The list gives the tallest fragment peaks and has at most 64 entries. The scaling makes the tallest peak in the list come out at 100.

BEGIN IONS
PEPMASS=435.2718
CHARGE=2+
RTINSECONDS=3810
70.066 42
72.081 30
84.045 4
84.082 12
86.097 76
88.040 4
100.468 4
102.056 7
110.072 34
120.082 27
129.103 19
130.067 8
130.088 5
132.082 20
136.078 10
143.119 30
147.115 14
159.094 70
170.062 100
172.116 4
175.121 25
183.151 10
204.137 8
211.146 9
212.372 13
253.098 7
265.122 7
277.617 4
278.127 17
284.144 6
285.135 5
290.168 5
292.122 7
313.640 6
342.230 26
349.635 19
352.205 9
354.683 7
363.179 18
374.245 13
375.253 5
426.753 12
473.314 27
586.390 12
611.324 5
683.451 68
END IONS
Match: WPIVGLGK
Estimated probability: 99%
Elemental formula: C43H68N10O9
Calculated monoisotopic mass: 868.5171 Da
Precursor mass error: +13.8 ppm
Share of listed intensity explained: 51%
Bonds covered: 6 of 7
Taxon: Homo sapiens
Precursor neutral mass: 868.529 Da
Residues the ladder does not order: G5-L6
Peak identities:
immonium P 70.066
immonium V 72.081
immonium K-NH3 84.082
immonium L/I 86.097
y1-H2O 129.103
y1-NH3 130.088
y1 147.115
immonium W 159.094
int. PI-CO 183.151
y2 204.137
int. PI 211.146
b2 284.144
y7^2+ 342.230
y4 374.245
precursor-NH3^2+ 426.753
y5 473.314
y7 683.451

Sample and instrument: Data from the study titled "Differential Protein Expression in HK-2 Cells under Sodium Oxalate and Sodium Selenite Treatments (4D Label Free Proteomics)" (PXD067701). The sample was obtained from Homo sapiens. The sample: strain: HK-2; material: cells. Digestion protease: trypsin. The peptide ions were fragmented by HCD; the mass spectrometer was Q Exactive.